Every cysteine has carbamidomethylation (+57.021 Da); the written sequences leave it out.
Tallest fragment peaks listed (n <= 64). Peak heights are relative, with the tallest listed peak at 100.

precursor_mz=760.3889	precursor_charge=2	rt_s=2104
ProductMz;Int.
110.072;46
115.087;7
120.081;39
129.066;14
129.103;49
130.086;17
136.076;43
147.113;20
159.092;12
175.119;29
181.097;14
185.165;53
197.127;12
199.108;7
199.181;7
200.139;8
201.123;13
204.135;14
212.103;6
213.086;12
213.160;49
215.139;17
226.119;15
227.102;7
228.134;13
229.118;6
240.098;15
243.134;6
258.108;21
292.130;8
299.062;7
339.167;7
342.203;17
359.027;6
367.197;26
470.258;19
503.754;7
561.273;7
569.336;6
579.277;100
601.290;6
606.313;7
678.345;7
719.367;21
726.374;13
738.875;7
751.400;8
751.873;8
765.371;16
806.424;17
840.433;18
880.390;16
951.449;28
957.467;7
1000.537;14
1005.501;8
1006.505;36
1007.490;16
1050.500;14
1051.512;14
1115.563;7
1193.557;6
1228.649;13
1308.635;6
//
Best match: VLEQVADSVPDYGK - high
Modifications: none; Calculated monoisotopic mass: 1518.7566 Da; Precursor error: +4.4 ppm; Intensity explained: 57%; Bond coverage: 11 of 13; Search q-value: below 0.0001; Stretches of unproven order: V1-L2, P10-D11
Explained peaks:
y1: 147.113
y2: 204.135
y3: 367.197
y5: 579.277
y6: 678.345
y7: 765.371
y8: 880.390
y9: 951.449
y10: 1050.500
b2: 213.160
b3: 342.203
b4: 470.258
b5: 569.336
y1-18: 129.103
y1-17: 130.086
y5-18: 561.273
a2: 185.165
precursor-17^2+: 751.873
internal-VP: 197.127
internal-QV-28: 200.139
internal-PD: 213.086
internal-LE-28: 215.139
internal-QV: 228.134
internal-EQ-18: 240.098
internal-LE: 243.134
internal-EQ: 258.108
imm Y: 136.076
y10 M+1: 1051.512

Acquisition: The digestion used trypsin. Instrument: Q Exactive HF; fragmentation: HCD.